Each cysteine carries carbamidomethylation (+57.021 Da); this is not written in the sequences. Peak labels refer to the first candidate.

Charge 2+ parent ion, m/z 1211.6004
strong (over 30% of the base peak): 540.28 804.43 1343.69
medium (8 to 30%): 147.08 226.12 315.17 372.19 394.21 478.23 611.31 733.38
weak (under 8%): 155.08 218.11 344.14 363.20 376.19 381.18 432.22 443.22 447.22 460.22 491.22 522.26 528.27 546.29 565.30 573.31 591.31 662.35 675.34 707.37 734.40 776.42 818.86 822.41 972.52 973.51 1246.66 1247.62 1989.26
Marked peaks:
m/z 147.08: y1 +Q
m/z 218.11: y2 +A
m/z 315.17: y3 +P
m/z 372.19: y4 +G
m/z 443.22: y5 +A
m/z 540.28: y6 +P
m/z 611.31: y7 +A
m/z 1246.66: y14
m/z 1343.69: y15 +P
m/z 447.22: b4
m/z 546.29: b5 +V
m/z 675.34: b6 +E
m/z 822.41: b7 +F
m/z 528.27: b5-H2O
m/z 155.08: internal-GP
m/z 226.12: internal-QP
m/z 363.20: internal-PPPA
m/z 376.19: internal-LFD
m/z 381.18: internal-PPAD
m/z 394.21: internal-PAGPA
m/z 478.23: internal-PPPAD
m/z 491.22: internal-FDVE
m/z 565.30: internal-PPADLA
m/z 591.31: internal-PPPADL
Hits:
  ALFDVEFEQPPPADLAAAPAGPAQ [secure]
Modified residues: none
Share of listed intensity explained: 75%
Bond coverage: 13 of 23
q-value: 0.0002
Protein: Double-stranded RNA-specific editase 1-like isoform X1 (LOC113501977, A0A7E5WEI7)
Protein positions: 345-368
Taxon: Trichoplusia ni
Measured neutral mass: 2421.186 Da
Residues the ladder does not order: A1-D4, E8-Q9, P11-A17

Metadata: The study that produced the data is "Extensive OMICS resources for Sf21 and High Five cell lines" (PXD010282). Species in the dataset: Spodoptera frugiperda and Trichoplusia ni. Experimental condition: strain: High Five; material: cells; extract: tryptic peptides, high pH reversed-phase prefractionated; method: MaxQuant Andromeda peak list, HCD FTMS. The digest was prepared with trypsin. Fragment m/z values are singly charged equivalents where a charge could be assigned, and as recorded otherwise.